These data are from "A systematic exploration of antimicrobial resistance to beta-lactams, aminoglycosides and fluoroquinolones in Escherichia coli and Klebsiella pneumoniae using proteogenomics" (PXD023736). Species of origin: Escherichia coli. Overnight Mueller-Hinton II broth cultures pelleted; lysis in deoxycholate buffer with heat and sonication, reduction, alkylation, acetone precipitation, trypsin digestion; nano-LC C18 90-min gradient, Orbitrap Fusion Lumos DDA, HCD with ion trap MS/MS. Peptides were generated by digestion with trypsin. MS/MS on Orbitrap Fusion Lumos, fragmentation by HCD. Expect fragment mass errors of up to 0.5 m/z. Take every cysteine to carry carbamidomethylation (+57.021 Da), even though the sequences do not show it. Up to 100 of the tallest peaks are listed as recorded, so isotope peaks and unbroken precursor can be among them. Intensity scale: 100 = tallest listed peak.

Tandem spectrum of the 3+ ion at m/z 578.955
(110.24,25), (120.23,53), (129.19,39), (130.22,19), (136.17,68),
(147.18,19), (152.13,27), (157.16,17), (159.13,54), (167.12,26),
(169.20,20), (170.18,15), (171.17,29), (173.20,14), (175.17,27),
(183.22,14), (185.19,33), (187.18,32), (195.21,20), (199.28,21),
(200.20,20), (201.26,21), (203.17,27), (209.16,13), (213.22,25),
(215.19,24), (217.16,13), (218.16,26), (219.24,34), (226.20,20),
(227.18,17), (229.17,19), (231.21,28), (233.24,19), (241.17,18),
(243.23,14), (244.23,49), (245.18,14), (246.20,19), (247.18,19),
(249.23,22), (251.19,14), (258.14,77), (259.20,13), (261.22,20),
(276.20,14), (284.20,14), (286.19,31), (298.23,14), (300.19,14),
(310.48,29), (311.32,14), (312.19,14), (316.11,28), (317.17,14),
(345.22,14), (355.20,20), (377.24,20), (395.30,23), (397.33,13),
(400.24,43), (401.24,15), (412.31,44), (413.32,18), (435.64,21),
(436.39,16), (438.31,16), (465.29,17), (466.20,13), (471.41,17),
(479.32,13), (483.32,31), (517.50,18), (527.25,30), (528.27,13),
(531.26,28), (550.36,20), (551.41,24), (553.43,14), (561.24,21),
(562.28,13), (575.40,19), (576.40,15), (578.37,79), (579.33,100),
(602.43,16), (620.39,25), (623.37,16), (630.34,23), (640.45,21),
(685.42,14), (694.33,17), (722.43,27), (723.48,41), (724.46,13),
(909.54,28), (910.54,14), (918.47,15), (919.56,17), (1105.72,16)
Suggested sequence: [Delta:H(2)C(2)]-CVNMVADLWHAPAPK - highly likely
Mods: an acetaldehyde adduct on the N-terminus | Cleavages seen: 11 of 14 | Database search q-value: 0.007 | Observed mass: 1733.843 Da | Order taken from the database: A6-D7, L8-W9, P12-A13
Fragment ions:
| m/z | ion |
|---|---|
| 110.24 | immonium H |
| 129.19 | y1-H2O+ |
| 147.18 | y1+ |
| 159.13 | immonium W |
| 187.18 | b1+ |
| 226.20 | y2-H2O+ |
| 244.23 | y2+ |
| 258.14 | a2+ |
| 286.19 | b2+ |
| 298.23 | y3-NH3+ |
| 400.24 | b3+ |
| 401.24 | b3+ M+1 |
| 412.31 | y4+ |
| 465.29 | b8++ or y5-H2O+ |
| 483.32 | y5+ |
| 531.26 | b4+ |
| 553.43 | y10++ |
| 620.39 | y6+ |
| 630.34 | b5+ |
| 919.56 | y8+ |
| 1105.72 | y10+ |